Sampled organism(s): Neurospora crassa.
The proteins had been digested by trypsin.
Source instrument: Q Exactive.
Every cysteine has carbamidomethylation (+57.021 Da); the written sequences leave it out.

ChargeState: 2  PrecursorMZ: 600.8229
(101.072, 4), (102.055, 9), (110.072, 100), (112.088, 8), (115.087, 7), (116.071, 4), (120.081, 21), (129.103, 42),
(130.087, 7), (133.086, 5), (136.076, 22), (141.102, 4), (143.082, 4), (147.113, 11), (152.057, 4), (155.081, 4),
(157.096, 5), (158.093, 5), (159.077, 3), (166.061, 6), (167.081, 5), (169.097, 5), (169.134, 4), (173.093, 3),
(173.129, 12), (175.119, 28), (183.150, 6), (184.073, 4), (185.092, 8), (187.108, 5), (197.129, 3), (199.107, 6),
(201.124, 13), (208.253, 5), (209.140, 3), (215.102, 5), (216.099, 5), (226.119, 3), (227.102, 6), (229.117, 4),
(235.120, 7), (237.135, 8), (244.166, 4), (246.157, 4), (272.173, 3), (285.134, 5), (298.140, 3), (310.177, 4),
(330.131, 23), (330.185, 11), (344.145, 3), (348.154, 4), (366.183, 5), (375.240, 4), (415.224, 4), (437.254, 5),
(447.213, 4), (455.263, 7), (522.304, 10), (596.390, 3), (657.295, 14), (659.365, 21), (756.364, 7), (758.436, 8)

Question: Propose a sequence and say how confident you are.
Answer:
1. VDDLVHFSLR - very high

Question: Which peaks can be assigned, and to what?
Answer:
- y1 +R, 175.119
- y3 +SL, 375.240
- y4 +F, 522.304
- y5 +H, 659.365
- y5++, 330.185
- y6 +V, 758.436
- b2 +VD, 215.102
- b3 +D, 330.131
- y1-NH3, 158.093
- a2, 187.108
- internal SL-CO, 173.129
- internal SL, 201.124
- internal VH-CO, 209.140
- internal DL, 229.117
- internal VH, 237.135
- internal HF, 285.134
- internal DDL, 344.145
- immonium H, 110.072
- immonium R-NH3, 112.088
- immonium F, 120.081

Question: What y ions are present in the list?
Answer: y1, y3, y4, y5 and y6.

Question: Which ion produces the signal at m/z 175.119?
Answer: Ion: y1. m/z: 175.119. Corresponds to the last residue (R), charge 1+.

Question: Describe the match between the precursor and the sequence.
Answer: Since the calculated m/z is 600.8222, the error works out to +1.1 ppm.